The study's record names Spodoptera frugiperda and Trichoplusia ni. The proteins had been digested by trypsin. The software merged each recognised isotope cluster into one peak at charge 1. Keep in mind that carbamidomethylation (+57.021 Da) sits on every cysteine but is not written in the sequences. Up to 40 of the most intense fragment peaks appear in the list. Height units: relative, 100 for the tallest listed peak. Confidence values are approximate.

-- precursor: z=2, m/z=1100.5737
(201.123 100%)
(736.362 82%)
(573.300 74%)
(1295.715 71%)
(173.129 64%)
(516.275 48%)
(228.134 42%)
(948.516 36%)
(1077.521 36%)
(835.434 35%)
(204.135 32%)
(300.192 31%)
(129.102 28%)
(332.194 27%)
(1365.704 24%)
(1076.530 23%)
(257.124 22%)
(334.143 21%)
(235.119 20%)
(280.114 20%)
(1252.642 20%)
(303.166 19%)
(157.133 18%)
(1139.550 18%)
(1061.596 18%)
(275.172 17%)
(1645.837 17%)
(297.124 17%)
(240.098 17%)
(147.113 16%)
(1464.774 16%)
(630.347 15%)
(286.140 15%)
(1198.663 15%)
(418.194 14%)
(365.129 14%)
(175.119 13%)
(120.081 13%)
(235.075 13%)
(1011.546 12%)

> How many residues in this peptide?
21 residues in total.

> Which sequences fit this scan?
#1 SLVQQSDFPHLLVYGPSGAGK (99%)

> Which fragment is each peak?
120.081	immonium F
129.102	y1-H2O
147.113	y1
173.129	a2
201.123	b2
204.135	y2
228.134	internal VQ
235.119	internal PH
257.124	internal QQ
275.172	y3
300.192	b3
332.194	y4
516.275	y6
573.300	y7
736.362	y8
835.434	y9
948.516	y10
1061.596	y11
1139.550	b10
1198.663	y12
1252.642	b11
1295.715	y13
1464.774	b13

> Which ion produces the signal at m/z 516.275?
The signal at m/z 516.275 corresponds to y6, namely the last 6 residues (PSGAGK), charge 1+.